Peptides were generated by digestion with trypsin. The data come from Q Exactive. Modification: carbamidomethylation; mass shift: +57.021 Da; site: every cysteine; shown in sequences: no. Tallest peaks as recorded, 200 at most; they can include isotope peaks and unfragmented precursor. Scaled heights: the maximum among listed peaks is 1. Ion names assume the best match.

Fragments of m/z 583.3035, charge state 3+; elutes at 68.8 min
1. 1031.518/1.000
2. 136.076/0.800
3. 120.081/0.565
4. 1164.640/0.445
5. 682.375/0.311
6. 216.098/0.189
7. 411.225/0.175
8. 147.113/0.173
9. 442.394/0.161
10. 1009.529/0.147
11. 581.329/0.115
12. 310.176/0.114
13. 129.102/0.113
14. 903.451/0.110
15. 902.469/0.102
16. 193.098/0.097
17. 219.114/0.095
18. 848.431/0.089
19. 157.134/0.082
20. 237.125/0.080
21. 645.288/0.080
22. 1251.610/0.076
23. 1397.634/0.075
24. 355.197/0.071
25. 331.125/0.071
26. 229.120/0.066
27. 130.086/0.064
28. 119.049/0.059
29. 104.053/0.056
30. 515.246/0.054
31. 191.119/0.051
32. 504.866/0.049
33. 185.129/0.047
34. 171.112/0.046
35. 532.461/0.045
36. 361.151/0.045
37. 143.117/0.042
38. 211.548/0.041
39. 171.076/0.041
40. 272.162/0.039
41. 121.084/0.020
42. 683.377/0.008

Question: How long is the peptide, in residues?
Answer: It has 16 residues.

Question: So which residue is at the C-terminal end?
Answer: K, that is, lysine.

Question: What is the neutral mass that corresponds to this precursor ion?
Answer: With 1.00728 as the proton mass, (m/z − 1.00728) × 3 = 1746.889 Da.

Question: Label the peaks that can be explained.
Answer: immonium F = 120.081, immonium F iso1 = 121.084, y1-18 = 129.102, y1-17 = 130.086, immonium Y = 136.076, int(LG-28) = 143.117, y1 = 147.113, int(LA-28) = 157.134, int(LG) = 171.112, int(LA) = 185.129, int(AF-28) = 191.119, b2 = 216.098, int(AF) = 219.114, int(DL) = 229.120, int(TGL) = 272.162, y2 = 310.176, b3 = 331.125, y3 = 411.225, b5 = 515.246, y5 = 581.329, b6-17 = 645.288, y6 = 682.375, y6 iso1 = 683.377, y8 = 902.469, b9 = 903.451

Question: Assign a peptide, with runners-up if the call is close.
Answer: NTDLAFALGYTGLTYK, probability 99%

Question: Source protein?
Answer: Uncharacterized protein (HMPREF9195_02279, A0AA87TE37, Treponema medium), residues 141 to 156.

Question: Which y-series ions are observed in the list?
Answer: y1, y2, y3, y5, y6 and y8.

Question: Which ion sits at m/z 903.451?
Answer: m/z 903.451, ion b9, the first 9 residues (NTDLAFALG), charge 1+.